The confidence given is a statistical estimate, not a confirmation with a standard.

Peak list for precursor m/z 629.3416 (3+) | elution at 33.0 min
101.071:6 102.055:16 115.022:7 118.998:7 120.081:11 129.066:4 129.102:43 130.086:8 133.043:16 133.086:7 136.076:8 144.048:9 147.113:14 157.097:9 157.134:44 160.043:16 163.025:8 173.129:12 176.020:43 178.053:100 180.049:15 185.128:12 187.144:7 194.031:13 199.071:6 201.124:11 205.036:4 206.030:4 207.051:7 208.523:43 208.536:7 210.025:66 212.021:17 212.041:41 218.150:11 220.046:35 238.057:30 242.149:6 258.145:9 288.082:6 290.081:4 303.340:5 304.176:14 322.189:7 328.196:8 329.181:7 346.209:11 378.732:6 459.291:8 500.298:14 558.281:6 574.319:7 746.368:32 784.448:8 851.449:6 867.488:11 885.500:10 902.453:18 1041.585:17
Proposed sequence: ALGC[Carbamidomethyl]RIITVGVGDDIQAK (confidence 0.99)
Molecular formula: C80H140N24O26S | Theoretical neutral mass: 1885.0091 Da | Cleavages seen: 13 of 17 | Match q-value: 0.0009 | Neutral mass: 1885.003 Da | Residues whose order the peaks leave open: A1-L2, C4-R5, G12-D13
Marked peaks: 157.134 is a2, 129.102 is y1-H2O, 746.368 is y7, 902.453 is y9, 1041.585 is b10, 133.043 is immonium C(cam), 147.113 is y1, 185.128 is b2, 218.150 is y2, 346.209 is y3, 201.124 is y2-NH3, 867.488 is b8-H2O, 885.500 is b8, 258.145 is int(TVG), 784.448 is b7, 459.291 is y4, 130.086 is y1-NH3, 328.196 is y3-H2O, 574.319 is y5, 329.181 is y3-NH3, 851.449 is y16^2, 288.082 is int(GDD), 558.281 is b5, 242.149 is b3, 101.071 is immonium Q

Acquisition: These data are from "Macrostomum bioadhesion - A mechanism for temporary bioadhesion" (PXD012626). Derived from Macrostomum lignano. Recorded for this sample: strain: DV1; material: adhesive footprints. Cleaved with trypsin. Fragmentation: HCD; instrument: Q Exactive.